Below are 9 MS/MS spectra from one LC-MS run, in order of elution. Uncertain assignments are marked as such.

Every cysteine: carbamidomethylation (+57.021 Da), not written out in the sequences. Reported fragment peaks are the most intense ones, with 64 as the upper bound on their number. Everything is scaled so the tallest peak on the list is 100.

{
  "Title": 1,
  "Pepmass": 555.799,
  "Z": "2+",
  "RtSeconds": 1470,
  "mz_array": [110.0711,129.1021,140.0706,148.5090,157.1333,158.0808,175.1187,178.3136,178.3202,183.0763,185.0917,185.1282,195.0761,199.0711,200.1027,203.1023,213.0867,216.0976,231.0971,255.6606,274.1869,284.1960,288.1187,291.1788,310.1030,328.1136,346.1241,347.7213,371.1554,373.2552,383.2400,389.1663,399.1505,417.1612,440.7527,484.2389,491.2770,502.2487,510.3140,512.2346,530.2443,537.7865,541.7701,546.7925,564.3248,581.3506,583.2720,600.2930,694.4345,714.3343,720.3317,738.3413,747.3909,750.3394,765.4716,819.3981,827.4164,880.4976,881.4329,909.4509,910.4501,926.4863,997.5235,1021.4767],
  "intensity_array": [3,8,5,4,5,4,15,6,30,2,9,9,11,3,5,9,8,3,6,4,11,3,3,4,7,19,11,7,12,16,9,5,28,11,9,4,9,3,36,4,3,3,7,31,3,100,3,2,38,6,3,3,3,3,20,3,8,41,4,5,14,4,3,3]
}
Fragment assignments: 175.1187 (y1 +R); 274.1869 (y2 +V); 373.2552 (y3 +V); 510.3140 (y4 +H); 581.3506 (y5 +A); 291.1788 (y5++); 694.4345 (y6 +I); 347.7213 (y6++); 765.4716 (y7 +A); 383.2400 (y7++); 880.4976 (y8 +D); 440.7527 (y8++); 491.2770 (y9++ +T); 231.0971 (b2 +ET); 346.1241 (b3 +D); 417.1612 (b4 +A); 530.2443 (b5 +I); 738.3413 (b7 +AH); 564.3248 (y5-NH3); 213.0867 (b2-H2O); 328.1136 (b3-H2O); 399.1505 (b4-H2O); 512.2346 (b5-H2O); 583.2720 (b6-H2O); 720.3317 (b7-H2O); 819.3981 (b8-H2O); 203.1023 (a2); 389.1663 (a4); 502.2487 (a5); 546.7925 (prec-H2O++); 157.1333 (int(AI-CO)); 185.1282 (int(AI)); 288.1187 (int(TDA)); 110.0711 (imm(H))
Candidate peptides:
#1 ETDAIAHVVR: very high

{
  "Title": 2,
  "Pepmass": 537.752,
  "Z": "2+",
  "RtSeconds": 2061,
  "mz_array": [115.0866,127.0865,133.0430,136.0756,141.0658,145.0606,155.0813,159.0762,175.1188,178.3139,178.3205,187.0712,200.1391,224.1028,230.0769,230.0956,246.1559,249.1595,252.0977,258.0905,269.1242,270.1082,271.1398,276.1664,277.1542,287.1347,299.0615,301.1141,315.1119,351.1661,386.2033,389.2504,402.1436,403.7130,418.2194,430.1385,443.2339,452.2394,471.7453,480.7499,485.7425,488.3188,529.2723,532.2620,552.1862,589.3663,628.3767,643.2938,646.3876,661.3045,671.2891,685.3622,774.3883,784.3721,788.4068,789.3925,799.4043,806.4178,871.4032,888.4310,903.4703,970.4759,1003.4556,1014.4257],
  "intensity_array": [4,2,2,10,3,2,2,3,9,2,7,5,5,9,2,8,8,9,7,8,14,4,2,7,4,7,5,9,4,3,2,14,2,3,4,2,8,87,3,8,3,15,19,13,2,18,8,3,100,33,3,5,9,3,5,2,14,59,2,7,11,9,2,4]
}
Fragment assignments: 175.1188 (y1 +R); 418.2194 (y3 +GW); 532.2620 (y4 +N); 661.3045 (y5 +E); 774.3883 (y6 +I); 888.4310 (y7 +N); 1003.4556 (y8 +D); 187.0712 (b2 +AD); 301.1141 (b3 +N); 643.2938 (y5-H2O); 871.4032 (y7-NH3); 159.0762 (a2)
Candidate peptides:
#1 ADNIENGWR: very high

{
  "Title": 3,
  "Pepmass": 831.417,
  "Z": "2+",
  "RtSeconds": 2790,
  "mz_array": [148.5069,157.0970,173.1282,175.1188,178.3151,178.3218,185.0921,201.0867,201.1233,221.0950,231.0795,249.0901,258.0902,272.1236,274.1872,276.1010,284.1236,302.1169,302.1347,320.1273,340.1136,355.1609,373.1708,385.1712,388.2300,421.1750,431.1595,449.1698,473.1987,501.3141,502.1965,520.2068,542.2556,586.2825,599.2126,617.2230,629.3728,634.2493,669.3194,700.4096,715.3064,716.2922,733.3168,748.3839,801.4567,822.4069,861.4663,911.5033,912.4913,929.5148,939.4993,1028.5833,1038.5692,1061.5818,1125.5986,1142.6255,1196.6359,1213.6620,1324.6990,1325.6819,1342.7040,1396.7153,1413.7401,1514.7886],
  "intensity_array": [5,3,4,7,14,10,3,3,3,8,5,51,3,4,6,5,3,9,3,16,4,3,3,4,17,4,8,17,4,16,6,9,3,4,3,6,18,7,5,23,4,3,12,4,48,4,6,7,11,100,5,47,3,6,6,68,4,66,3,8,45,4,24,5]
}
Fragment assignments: 175.1188 (y1 +R); 274.1872 (y2 +V); 388.2300 (y3 +N); 501.3141 (y4 +I); 629.3728 (y5 +Q); 700.4096 (y6 +A); 801.4567 (y7 +T); 929.5148 (y8 +Q); 1028.5833 (y9 +V); 1142.6255 (y10 +N); 1213.6620 (y11 +A); 1342.7040 (y12 +E); 1413.7401 (y13 +A); 1514.7886 (y14 +T); 249.0901 (b2 +M(+15.99)T); 320.1273 (b3 +A); 449.1698 (b4 +E); 520.2068 (b5 +A); 634.2493 (b6 +N); 733.3168 (b7 +V); 911.5033 (y8-H2O); 912.4913 (y8-NH3); 1125.5986 (y10-NH3); 1196.6359 (y11-NH3); 1324.6990 (y12-H2O); 1325.6819 (y12-NH3); 1396.7153 (y13-NH3); 185.0921 (b2-CH4SO); 231.0795 (b2-H2O); 302.1169 (b3-H2O); 385.1712 (b4-CH4SO); 431.1595 (b4-H2O); 502.1965 (b5-H2O); 617.2230 (b6-NH3); 669.3194 (b7-CH4SO); 715.3064 (b7-H2O); 716.2922 (b7-NH3); 221.0950 (a2); 421.1750 (a4); 822.4069 (prec-H2O++); 201.0867 (int(AE)); 272.1236 (int(AEA)); 284.1236 (int(TAE-H2O)); 302.1347 (int(TAE)); 373.1708 (int(TAEA))
Candidate peptides:
#1 M(+15.99)TAEANVQTAQINVR: very high

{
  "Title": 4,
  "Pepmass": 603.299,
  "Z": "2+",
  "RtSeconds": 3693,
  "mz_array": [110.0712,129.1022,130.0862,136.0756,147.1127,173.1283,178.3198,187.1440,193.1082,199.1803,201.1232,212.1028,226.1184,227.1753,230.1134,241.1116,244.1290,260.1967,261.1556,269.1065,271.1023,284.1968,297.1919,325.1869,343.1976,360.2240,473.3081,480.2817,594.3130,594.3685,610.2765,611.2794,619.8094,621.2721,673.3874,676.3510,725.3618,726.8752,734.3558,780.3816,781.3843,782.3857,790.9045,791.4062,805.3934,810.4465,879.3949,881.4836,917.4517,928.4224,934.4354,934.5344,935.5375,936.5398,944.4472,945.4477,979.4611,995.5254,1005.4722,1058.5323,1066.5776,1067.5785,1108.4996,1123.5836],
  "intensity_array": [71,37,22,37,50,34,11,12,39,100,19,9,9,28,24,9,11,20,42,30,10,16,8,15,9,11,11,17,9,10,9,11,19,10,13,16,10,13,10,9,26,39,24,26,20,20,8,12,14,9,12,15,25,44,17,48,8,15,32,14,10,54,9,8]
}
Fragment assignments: 147.1127 (y1 +K); 621.2721 (y5); 734.3558 (y6 +I); 805.3934 (y7 +A); 934.4354 (y8 +E); 1005.4722 (y9 +A); 201.1232 (b2 +SL); 129.1022 (y1-H2O); 130.0862 (y1-NH3); 173.1283 (a2)
Candidate peptides:
#1 SLAEAIEDETK: very high
Another precursor seems to contribute: ILGATIDQNAHAELVNK (3+), giving 227.1753 (b2); 261.1556 (y2); 284.1968 (b3); 360.2240 (y3); 473.3081 (y4); 673.3874 (y6); 810.4465 (y7); 881.4836 (y8); 995.5254 (y9); 1123.5836 (y10)

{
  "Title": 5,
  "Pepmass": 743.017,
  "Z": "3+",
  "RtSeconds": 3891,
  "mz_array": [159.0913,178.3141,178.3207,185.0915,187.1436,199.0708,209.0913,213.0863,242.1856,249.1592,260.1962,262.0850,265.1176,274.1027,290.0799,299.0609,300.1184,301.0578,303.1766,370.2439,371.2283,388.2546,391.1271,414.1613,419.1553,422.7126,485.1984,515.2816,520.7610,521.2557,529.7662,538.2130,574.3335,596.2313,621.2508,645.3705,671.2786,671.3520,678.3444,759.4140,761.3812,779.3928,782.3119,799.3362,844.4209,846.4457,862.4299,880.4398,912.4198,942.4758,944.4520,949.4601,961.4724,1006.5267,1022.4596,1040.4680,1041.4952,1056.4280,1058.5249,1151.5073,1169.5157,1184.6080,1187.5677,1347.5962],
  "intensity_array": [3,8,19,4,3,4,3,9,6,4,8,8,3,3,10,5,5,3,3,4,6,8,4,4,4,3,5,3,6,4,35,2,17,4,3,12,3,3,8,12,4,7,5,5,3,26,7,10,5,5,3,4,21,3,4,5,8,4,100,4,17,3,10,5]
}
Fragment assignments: 260.1962 (y2 +LK); 388.2546 (y3 +Q); 574.3335 (y4 +W); 645.3705 (y5 +A); 759.4140 (y6 +N); 846.4457 (y7 +S); 961.4724 (y8 +D); 1058.5249 (y9 +P); 529.7662 (y9++); 1187.5677 (y10 +E); 1347.5962 (y11 +C); 242.1856 (b2 +LK); 515.2816 (b5 +DGT); 678.3444 (b6 +Y); 779.3928 (b7 +T); 880.4398 (b8 +T); 1040.4680 (b9 +C); 1169.5157 (b10 +E); 370.2439 (y3-H2O); 371.2283 (y3-NH3); 944.4520 (y8-NH3); 1041.4952 (y9-NH3); 520.7610 (y9-H2O++); 521.2557 (y9-NH3++); 761.3812 (b7-H2O); 862.4299 (b8-H2O); 1022.4596 (b9-H2O); 1151.5073 (b10-H2O); 185.0915 (int(PD-CO)); 213.0863 (int(PD)); 262.0850 (int(TC)); 265.1176 (int(TY)); 274.1027 (int(DGT)); 290.0799 (int(CE)); 300.1184 (int(PDS)); 391.1271 (int(TCE)); 414.1613 (int(PDSN)); 485.1984 (int(PDSNA)); 671.2786 (int(PDSNAW)); 159.0913 (imm(W))
Candidate peptides:
#1 LKDGTYTTCEPDSNAWQLK: very high

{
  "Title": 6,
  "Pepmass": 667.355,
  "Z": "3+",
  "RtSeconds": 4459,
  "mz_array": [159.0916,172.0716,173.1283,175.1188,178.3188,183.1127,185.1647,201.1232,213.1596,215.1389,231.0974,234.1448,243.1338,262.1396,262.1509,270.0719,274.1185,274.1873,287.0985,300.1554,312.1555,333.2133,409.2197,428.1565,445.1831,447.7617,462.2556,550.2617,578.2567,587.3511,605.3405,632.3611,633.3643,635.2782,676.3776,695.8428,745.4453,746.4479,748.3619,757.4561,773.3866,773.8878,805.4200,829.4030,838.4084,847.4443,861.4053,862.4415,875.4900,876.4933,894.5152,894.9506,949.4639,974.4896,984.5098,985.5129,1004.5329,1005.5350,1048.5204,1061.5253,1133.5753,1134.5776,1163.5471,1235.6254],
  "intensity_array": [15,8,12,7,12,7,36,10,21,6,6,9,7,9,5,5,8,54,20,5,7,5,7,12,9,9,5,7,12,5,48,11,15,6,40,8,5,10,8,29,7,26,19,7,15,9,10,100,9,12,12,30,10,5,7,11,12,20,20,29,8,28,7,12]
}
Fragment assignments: 262.1396 (y2 +DK); 462.2556 (y4 +SI); 847.4443 (y8); 984.5098 (y9 +H); 773.3866 (y14++); 213.1596 (b2 +LV); 185.1647 (a2)
Candidate peptides:
#1 LVLEGVNYQHGQSLSIDK: high
Another precursor seems to contribute: GNDWGEAPVFSR (2+), giving 172.0716 (b2); 175.1188 (y1); 262.1509 (y2); 287.0985 (b3); 409.2197 (y3); 605.3405 (y5); 676.3776 (y6); 805.4200 (y7); 862.4415 (y8); 1048.5204 (y9); 1163.5471 (y10)

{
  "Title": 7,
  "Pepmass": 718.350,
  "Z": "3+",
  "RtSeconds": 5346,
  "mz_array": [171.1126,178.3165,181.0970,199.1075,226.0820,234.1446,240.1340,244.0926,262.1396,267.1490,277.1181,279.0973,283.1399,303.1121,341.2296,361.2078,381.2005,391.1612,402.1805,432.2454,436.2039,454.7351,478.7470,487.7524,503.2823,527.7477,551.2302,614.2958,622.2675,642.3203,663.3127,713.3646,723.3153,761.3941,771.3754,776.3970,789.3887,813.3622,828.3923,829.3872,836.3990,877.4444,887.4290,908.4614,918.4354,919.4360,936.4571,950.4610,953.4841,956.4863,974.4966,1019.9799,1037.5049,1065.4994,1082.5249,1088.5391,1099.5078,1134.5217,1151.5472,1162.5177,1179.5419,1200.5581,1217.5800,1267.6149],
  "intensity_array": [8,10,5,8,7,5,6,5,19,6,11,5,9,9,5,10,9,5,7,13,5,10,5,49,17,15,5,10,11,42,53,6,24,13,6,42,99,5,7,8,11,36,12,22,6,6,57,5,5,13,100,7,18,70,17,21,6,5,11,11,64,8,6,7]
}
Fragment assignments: 262.1396 (y2 +DK); 361.2078 (y3 +V); 432.2454 (y4 +A); 503.2823 (y5 +A); 663.3127 (y6 +C); 776.3970 (y7 +I); 877.4444 (y8 +T); 974.4966 (y9 +P); 487.7524 (y9++); 1088.5391 (y10 +N); 1217.5800 (y11 +E); 341.2296 (b3 +AIR); 642.3203 (b6 +DGE); 789.3887 (b7 +F); 936.4571 (b8 +F); 1065.4994 (b9 +E); 1179.5419 (b10 +N); 956.4863 (y9-H2O); 478.7470 (y9-H2O++); 1200.5581 (y11-NH3); 771.3754 (b7-H2O); 919.4360 (b8-NH3); 1162.5177 (b10-NH3); 761.3941 (a7); 908.4614 (a8); 1037.5049 (a9); 1151.5472 (a10); 171.1126 (int(AV)); 181.0970 (int(PT-H2O)); 199.1075 (int(PT)); 226.0820 (int(EN-H2O)); 244.0926 (int(EN)); 277.1181 (int(EF)); 303.1121 (int(CAA)); 391.1612 (int(FEN)); 402.1805 (int(CAAV)); 614.2958 (int(PTICAA))
Candidate peptides:
#1 AIRDGEFFENPTICAAVDK: very high

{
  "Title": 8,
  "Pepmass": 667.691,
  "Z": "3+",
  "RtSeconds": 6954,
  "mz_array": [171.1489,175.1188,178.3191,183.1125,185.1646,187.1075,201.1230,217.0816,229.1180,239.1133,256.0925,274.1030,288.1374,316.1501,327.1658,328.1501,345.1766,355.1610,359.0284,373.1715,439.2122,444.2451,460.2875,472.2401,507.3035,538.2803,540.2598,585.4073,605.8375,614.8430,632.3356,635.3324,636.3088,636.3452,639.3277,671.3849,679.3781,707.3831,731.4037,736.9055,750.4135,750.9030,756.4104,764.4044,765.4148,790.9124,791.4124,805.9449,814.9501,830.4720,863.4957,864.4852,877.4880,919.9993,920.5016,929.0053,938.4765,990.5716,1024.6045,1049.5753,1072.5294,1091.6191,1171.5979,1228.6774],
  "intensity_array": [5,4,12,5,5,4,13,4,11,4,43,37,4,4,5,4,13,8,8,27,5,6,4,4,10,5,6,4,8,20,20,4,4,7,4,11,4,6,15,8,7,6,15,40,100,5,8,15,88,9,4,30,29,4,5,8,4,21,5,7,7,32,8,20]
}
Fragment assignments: 507.3035 (y4); 636.3452 (y5 +E); 707.3831 (y6 +A); 764.4044 (y7 +G); 877.4880 (y8 +L); 990.5716 (y9 +L); 1091.6191 (y10 +T); 1228.6774 (y11 +H); 614.8430 (y11++); 671.3849 (y12++ +I); 736.9055 (y13++ +M); 765.4148 (y14++ +G); 814.9501 (y15++ +V); 864.4852 (y16++ +V); 929.0053 (y17++ +E); 274.1030 (b3 +GSE); 373.1715 (b4 +V); 472.2401 (b5 +V); 605.8375 (y11-H2O++); 756.4104 (y14-H2O++); 805.9449 (y15-H2O++); 919.9993 (y17-H2O++); 256.0925 (b3-H2O); 355.1610 (b4-H2O); 345.1766 (a4); 444.2451 (a5); 201.1230 (int(EV-CO)); 217.0816 (int(SE)); 229.1180 (int(EV)); 239.1133 (int(HT)); 288.1374 (int(VGM)); 316.1501 (int(SEV)); 439.2122 (int(GMIH)); 920.5016 (y17-H2O++ M+1)
Candidate peptides:
#1 GSEVVGMIHTLLGAEGFRK: low
#2 GSEVVGMLHTLLGAEGFRK: low
I/L variants: identical fragment masses.

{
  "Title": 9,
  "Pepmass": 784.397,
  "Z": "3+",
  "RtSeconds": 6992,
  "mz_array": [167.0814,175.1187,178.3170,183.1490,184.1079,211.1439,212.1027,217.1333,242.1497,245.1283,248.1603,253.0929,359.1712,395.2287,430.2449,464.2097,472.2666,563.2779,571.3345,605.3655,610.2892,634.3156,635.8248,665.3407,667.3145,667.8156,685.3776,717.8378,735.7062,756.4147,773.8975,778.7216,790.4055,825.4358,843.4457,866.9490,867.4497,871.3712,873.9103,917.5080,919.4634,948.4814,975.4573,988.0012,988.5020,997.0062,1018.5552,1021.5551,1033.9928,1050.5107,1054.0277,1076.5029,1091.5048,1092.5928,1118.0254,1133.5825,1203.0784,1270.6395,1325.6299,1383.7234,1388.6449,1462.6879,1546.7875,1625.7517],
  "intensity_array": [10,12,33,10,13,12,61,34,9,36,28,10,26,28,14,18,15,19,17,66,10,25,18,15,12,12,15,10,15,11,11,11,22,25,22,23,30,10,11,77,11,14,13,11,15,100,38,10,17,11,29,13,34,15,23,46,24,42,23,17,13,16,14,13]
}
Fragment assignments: 248.1603 (y2 +TK); 395.2287 (y3 +F); 605.3655 (y5 +PL); 917.5080 (y8 +PSQ); 1018.5552 (y9 +T); 1133.5825 (y10 +D); 1270.6395 (y11 +H); 635.8248 (y11++); 1383.7234 (y12 +L); 1546.7875 (y13 +Y); 773.8975 (y13++); 866.9490 (y15++ +SV); 948.4814 (y16++ +Y); 997.0062 (y17++ +P); 1054.0277 (y18++ +N); 245.1283 (b2 +FP); 359.1712 (b3 +N); 667.3145 (b11++); 717.8378 (b12++ +T); 873.9103 (b15++ +PSQ); 988.0012 (y17-H2O++); 988.5020 (y17-NH3++); 217.1333 (a2); 778.7216 (prec-NH3+++); 183.1490 (int(PL-CO)); 184.1079 (int(PN-CO)); 211.1439 (int(PL)); 212.1027 (int(PN)); 253.0929 (int(HD)); 610.2892 (int(PYSVY)); 667.8156 (b11++ M+1); 867.4497 (y15++ M+1)
Candidate peptides:
#1 FPNPYSVYLHDTPSQPLFTK: very high

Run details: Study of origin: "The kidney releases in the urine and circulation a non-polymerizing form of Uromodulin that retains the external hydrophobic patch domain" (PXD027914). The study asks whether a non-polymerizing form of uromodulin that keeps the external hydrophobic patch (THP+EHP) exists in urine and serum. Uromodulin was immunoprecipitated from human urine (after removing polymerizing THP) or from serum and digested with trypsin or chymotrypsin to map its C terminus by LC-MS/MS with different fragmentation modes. Sample details: organism: Homo sapiens; method: Orbitrap Fusion Lumos, trypsin digest, EThcD. Proteins were subjected to digestion with trypsin. These are HCD spectra.